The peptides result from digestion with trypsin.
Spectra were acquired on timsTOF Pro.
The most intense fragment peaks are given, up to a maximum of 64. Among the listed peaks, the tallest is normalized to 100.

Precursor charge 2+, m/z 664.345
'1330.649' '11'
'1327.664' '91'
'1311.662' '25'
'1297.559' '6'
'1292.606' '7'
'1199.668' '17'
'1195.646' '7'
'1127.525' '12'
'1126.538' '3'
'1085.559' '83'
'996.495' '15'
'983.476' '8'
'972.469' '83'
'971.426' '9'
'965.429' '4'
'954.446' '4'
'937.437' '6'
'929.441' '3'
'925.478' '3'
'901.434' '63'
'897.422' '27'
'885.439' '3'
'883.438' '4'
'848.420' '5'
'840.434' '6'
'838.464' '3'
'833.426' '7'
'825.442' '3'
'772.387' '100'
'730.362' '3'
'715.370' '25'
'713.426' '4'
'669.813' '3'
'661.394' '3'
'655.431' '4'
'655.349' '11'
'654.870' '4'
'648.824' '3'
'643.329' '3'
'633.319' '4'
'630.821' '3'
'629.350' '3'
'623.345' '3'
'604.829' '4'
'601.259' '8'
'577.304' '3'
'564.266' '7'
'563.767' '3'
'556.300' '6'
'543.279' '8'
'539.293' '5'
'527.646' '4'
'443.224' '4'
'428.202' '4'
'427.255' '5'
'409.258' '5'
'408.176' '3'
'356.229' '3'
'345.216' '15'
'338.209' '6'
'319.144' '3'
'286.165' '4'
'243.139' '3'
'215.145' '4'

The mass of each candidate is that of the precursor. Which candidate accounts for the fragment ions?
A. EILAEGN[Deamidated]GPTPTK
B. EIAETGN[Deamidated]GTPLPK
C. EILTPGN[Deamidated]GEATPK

EILAEGN[Deamidated]GPTPTK, labeled A.

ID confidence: 0.98
Fragment annotation:
- 243.14: b2
- 338.21: b3-H2O
- 345.22: y3
- 427.26: b4
- 543.28: y11++
- 556.30: b5
- 655.35: prec-H2O++
- 715.37: y7
- 772.39: y8
- 901.43: y9
- 954.45: y10-H2O
- 972.47: y10
- 983.48: b10
- 1085.56: y11